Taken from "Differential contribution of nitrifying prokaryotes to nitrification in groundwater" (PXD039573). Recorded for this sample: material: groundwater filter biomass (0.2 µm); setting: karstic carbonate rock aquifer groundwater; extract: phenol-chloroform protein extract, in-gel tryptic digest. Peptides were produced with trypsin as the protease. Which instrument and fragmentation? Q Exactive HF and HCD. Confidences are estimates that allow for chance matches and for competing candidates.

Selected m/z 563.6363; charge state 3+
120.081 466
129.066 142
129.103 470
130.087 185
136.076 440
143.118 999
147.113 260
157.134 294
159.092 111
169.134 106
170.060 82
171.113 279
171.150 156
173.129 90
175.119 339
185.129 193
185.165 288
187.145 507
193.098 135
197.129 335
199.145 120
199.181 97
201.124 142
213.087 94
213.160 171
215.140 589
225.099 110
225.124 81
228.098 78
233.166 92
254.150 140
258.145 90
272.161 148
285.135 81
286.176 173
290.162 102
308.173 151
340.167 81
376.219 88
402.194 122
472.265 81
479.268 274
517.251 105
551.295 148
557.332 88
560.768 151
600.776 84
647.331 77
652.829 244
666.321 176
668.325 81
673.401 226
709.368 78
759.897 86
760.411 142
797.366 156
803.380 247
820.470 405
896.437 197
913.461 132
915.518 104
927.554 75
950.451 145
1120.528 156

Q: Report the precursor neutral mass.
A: 1687.887 Da = 3 × (m/z − 1.00728).

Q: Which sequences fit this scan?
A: GITIAISHVEYETQK 0.99

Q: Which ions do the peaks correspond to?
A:
y1 +K 147.113
y3 +TQ 376.219
y5 +YE 668.325
y6 +E 797.366
y7 +V 896.437
y8^2 +H 517.251
y9 +S 1120.528
y9^2 560.768
y11^2 +AI 652.829
y12^2 +I 709.368
y13^2 +T 759.897
b2 +GI 171.113
b3 +T 272.161
y1-H2O 129.103
y1-NH3 130.087
y2-NH3 258.145
b3-H2O 254.150
a2 143.118
internal-TIA 286.176
immonium Y 136.076

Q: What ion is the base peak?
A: m/z 143.118 is due to a2, that is, the first 2 residues (GI), charge 1+, minus CO.